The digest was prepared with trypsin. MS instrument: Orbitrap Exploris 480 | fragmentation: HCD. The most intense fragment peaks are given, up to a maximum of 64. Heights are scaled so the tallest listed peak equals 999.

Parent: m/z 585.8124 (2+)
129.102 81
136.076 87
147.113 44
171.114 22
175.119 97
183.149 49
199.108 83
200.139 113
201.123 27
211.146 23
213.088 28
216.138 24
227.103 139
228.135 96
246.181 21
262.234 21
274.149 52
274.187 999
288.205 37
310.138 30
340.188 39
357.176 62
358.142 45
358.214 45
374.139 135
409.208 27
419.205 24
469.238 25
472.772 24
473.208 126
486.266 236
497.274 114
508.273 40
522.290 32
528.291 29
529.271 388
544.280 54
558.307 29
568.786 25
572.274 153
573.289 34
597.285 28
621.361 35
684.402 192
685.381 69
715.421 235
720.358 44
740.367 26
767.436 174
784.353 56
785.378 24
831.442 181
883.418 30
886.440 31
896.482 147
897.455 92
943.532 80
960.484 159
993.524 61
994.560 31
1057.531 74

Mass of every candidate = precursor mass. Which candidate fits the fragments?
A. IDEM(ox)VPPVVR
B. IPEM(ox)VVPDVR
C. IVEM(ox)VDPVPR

The answer is IPEM(ox)VVPDVR, option B. Ion matches (b and y): 5 for A, 10 for B and 3 for C.

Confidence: very strong
Fragment assignments:
- y1, 175.119
- a2, 183.149
- internal PE-28, 199.108
- b2, 211.146
- internal PD, 213.088
- internal PE, 227.103
- y2, 274.187
- b3, 340.188
- internal PEM(ox), 374.139
- y4-17, 469.238
- internal PEM(ox)V, 473.208
- y4, 486.266
- y9-64^2, 497.274
- b5-64, 522.290
- y9^2, 529.271
- internal PEM(ox)VV, 572.274
- b6-64, 621.361
- y6, 684.402
- y7, 831.442
- y8-64, 896.482
- y8, 960.484
- y9, 1057.531